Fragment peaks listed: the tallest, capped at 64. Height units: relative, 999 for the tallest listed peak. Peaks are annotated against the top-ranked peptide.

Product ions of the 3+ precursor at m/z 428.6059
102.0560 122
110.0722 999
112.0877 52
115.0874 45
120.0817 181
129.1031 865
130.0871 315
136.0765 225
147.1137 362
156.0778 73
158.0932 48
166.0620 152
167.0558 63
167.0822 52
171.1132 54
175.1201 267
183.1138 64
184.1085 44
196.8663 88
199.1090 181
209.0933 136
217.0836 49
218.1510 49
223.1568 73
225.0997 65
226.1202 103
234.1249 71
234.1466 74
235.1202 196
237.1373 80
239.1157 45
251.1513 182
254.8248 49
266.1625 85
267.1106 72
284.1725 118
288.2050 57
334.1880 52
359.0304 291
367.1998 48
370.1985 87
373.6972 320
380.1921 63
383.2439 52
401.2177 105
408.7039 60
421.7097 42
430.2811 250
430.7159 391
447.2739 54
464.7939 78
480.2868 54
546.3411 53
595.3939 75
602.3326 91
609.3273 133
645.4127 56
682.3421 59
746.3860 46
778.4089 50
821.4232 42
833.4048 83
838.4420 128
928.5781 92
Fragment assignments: 147.1137 -> y(1), 284.1725 -> y(2), 383.2439 -> y(3), 595.3939 -> y(5), 928.5781 -> y(8), 464.7939 -> y(8) 2+, 129.1031 -> y(1)-H2O, 130.0871 -> y(1)-NH3, 266.1625 -> y(2)-H2O, 334.1880 -> int PHV, 447.2739 -> int PHVL, 546.3411 -> int PHVLV, 645.4127 -> int PHVLVV, 110.0722 -> imm H
Putative IDs:
1) INKPHVLVVHK (0.99)
Molecular formula: C60H102N18O13
Intensity explained: 38%
Cleavages seen: 5 of 10
Protein match: Isocitrate dehydrogenase [NAD] subunit 2, mitochondrial (IDH2, A0A1D8PGS5)
Stretches of unproven order: I1-K3, P4-V6, L7-V8

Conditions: Taxonomy: Candida albicans. The sample: material: isolated mitochondria; extract: FASP trypsin digest. Cleaved with trypsin. Setup: LTQ Orbitrap Elite, HCD.